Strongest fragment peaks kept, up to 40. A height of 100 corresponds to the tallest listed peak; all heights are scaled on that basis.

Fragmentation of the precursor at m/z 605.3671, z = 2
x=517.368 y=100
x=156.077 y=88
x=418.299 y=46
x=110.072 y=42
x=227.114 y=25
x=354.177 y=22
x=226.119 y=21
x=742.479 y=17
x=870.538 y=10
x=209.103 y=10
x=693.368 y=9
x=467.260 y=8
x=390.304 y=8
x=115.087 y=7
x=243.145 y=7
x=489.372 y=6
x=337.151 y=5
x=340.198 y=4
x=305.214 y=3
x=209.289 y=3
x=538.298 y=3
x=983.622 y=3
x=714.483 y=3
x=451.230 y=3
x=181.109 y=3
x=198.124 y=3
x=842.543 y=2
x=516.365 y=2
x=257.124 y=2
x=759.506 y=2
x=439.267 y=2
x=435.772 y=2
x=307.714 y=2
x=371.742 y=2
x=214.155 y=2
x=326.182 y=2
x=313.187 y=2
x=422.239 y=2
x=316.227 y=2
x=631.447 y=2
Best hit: [+304.2071]-LVPQQLAH (99%)
Modified residues: a TMTpro tag on the N-terminus; Calculated monoisotopic mass: 1208.7202 Da; Error: -0.5 ppm; Intensity explained: 90%; Cleavages seen: 6 of 7; From protein: Cytochrome c oxidase subunit 5B, mitochondrial (COX5B, P10606); Protein positions: 122-129; Organism: Homo sapiens; Measured neutral mass: 1208.720 Da; Order not shown by the fragments: P3-Q4
Marked peaks:
| m/z | ion |
|---|---|
| 110.072 | immonium H |
| 156.077 | y1 |
| 209.103 | y2-H2O |
| 226.119 | y4-NH3++ |
| 227.114 | y2 |
| 257.124 | internal QQ |
| 305.214 | cleaved tag |
| 313.187 | internal QLA |
| 340.198 | y3 |
| 354.177 | internal PQQ |
| 390.304 | a1 |
| 418.299 | b1 |
| 451.230 | y4-NH3 |
| 467.260 | internal PQQL |
| 489.372 | a2 |
| 517.368 | b2 |
| 538.298 | internal PQQLA |
| 693.368 | y6 |
| 714.483 | a4 |
| 742.479 | b4 |
| 842.543 | a5 |
| 870.538 | b5 |
| 983.622 | b6 |

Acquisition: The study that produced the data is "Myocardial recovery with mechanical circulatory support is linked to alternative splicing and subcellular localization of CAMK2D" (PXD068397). The biological material was derived from Homo sapiens. The sample was digested using trypsin. Instrument used: Q Exactive HF-X. Fragment m/z values are singly charged equivalents where a charge could be assigned, and as recorded otherwise.